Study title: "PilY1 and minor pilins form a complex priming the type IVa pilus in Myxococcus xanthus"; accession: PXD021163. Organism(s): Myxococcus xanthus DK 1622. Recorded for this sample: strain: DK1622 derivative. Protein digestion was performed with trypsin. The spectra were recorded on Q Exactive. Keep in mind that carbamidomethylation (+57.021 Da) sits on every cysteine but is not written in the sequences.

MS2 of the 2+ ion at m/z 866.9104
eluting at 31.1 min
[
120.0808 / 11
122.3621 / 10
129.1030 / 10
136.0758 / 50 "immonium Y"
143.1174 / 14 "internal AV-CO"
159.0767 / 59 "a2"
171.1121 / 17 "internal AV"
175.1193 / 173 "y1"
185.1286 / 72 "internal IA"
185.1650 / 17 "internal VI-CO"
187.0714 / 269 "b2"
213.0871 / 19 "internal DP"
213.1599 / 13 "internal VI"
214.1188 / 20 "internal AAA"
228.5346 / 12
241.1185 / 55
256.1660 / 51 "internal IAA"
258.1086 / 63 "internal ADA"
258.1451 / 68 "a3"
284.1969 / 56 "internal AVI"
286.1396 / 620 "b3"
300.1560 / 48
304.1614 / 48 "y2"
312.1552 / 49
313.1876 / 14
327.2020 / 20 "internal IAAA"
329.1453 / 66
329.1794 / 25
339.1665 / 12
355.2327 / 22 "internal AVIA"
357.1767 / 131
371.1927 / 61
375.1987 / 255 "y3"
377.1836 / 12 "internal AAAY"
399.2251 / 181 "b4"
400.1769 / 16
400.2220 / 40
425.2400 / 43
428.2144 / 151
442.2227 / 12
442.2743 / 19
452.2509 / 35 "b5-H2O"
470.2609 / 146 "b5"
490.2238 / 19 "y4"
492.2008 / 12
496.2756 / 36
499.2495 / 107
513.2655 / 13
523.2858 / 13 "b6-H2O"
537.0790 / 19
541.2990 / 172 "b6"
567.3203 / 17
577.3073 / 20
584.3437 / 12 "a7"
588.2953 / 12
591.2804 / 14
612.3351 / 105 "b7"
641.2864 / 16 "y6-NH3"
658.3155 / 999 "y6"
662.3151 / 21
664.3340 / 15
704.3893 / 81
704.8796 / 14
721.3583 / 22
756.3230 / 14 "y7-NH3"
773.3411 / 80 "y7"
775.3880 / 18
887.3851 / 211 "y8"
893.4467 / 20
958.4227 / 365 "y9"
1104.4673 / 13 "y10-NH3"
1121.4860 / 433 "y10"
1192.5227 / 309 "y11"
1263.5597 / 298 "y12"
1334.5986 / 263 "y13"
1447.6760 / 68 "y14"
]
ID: DAVIAAAYANDPADAER (very high, 99%)
Monoisotopic mass: 1731.8064 Da | Mass error: -0.1 ppm | Intensity explained: 82% | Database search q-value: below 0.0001 | Protein match: Peptidase, M36 (Fungalysin) family (MXAN_3564, Q1D6G9) | Location: 815-831 | Organism: Myxococcus xanthus